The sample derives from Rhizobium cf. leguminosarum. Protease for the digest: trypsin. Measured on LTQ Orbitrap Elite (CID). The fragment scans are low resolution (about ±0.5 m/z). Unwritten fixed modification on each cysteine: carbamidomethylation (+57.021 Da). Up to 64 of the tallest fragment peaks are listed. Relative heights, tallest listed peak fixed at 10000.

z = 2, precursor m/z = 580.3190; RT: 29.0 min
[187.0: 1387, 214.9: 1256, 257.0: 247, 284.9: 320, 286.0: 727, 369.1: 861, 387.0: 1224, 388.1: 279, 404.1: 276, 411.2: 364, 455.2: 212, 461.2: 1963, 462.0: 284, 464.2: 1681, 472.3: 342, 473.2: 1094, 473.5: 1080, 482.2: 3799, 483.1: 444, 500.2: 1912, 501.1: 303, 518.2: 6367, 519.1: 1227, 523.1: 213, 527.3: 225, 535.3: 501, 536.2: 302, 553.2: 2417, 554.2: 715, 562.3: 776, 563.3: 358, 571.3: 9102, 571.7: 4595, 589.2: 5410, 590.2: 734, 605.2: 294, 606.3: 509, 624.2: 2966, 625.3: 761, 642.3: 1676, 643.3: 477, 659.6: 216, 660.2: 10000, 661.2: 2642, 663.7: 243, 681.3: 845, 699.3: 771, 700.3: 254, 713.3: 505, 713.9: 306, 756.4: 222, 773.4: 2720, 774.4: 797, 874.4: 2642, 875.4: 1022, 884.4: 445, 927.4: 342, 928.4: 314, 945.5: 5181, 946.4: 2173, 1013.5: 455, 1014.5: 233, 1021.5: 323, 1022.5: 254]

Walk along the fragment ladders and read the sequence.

The precursor at m/z 580.3190, charge 2+, has a neutral mass of 1158.623 Da.

Beginning at water plus a proton (19.018), read the y ions from the C-terminus:
y? 404.1: +385.1 = a stretch that the mass alone does not identify
y? 461.2: +57.1 = G
y? 518.2: +57.0 = G
y? 589.2: +71.0 = A
y? 660.2: +71.0 = A
y? 773.4: +113.2 = L/I
y? 874.4: +101.0 = T
y? 945.5: +71.1 = A
Remaining mass between the last y ion and MH+: 214.1 = a gap, perhaps D + V, or L/I + T

b series, read from the N-terminus, starting from a proton (1.007):
b2 214.9: +213.9 = a gap, perhaps D + V, or L/I + T
b3 286.0: +71.1 = A
b5 500.2: +214.2 = a gap, perhaps D + V, or L/I + T
b7 642.3: +142.1 = a gap consistent with A + A
b8 699.3: +57.0 = G
b9 756.4: +57.1 = G
b10 884.4: +128.0 = K/Q
b11 1013.5: +129.1 = E
Delta mass, final b ion to full peptide (MH+ minus water): 128.1 = K/Q

Together the steps give [gap 213.9]ATLAAGG(K/Q)E(K/Q), with each open stretch written as its mass. I and L are not distinguished.

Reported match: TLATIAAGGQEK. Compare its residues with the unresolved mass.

TL accounts for the 213.9 gap (calc. 214.132).
Total: 1158.624 Da calculated, 1158.623 Da from the precursor.

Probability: 99%
What each peak is:
187.0: a2
214.9: b2
286.0: b3
369.1: b4-H2O
404.1: y3
461.2: y4
462.0: y4 M+1
464.2: y10-H2O 2+
472.3: a5
473.2: y10 2+
482.2: b5-H2O
500.2: b5
518.2: y5
519.1: y5 M+1
553.2: b6-H2O
554.2: b6-H2O M+1
571.7: precursor-H2O 2+
589.2: y6
590.2: y6 M+1
624.2: b7-H2O
625.3: b7-H2O M+1
642.3: b7
660.2: y7
661.2: y7 M+1
681.3: b8-H2O
699.3: b8
700.3: b8 M+1
756.4: b9
773.4: y8
774.4: y8 M+1
874.4: y9
875.4: y9 M+1
884.4: b10
927.4: y10-H2O
945.5: y10
946.4: y10 M+1
1013.5: b11
1014.5: b11 M+1